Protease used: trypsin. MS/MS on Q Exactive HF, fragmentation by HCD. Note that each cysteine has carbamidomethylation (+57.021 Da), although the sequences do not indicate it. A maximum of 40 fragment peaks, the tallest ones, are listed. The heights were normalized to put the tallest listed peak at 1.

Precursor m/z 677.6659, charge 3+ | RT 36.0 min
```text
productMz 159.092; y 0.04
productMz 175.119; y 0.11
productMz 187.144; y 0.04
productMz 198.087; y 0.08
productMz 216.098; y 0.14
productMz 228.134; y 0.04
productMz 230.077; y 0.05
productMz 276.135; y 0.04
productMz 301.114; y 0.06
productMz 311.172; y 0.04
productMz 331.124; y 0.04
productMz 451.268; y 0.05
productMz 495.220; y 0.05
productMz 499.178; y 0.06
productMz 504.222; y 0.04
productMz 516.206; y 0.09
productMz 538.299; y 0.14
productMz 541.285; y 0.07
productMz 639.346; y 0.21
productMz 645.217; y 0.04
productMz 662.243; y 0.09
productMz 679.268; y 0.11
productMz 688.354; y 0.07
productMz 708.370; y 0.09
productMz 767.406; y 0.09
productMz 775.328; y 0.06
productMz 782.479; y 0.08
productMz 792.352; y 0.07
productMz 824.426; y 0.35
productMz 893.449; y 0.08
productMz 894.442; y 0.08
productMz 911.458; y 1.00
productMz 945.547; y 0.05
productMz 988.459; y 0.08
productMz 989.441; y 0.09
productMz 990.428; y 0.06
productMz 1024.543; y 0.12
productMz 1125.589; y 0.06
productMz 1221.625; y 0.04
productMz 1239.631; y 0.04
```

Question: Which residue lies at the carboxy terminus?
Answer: That is arginine (R).

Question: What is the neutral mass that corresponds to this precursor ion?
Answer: (m/z − 1.00728) × 3 = 2029.976 Da.

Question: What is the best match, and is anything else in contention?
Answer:
1. TNDNAYINTLSGQTSYLR, 99%

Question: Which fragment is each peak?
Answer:
- y1, 175.119
- y3, 451.268
- y4, 538.299
- y5, 639.346
- y6, 767.406
- y7, 824.426
- y8, 911.458
- y9, 1024.543
- y10, 1125.589
- y11, 1239.631
- b2, 216.098
- b3, 331.124
- b5, 516.206
- b6, 679.268
- b7, 792.352
- y5-H2O^2+, 311.172
- y8-H2O, 893.449
- y11-H2O, 1221.625
- b2-H2O, 198.087
- b5-NH3, 499.178
- b6-NH3, 662.243
- b7-NH3, 775.328
- b9-H2O, 989.441
- internal-IN, 228.134
- internal-ND, 230.077
- internal-DNA, 301.114

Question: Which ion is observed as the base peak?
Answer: The ion observed at m/z 911.458 is y8. It represents the last 8 residues (SGQTSYLR), charge 1+.

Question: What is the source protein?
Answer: 12S seed storage protein CRD (CRD, Q9ZWA9), residues 396 to 413; the same sequence is also encoded elsewhere (other genes: 2).

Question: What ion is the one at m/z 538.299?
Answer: m/z: 538.299 | Ion: y4 | Description: the last 4 residues (SYLR), charge 1+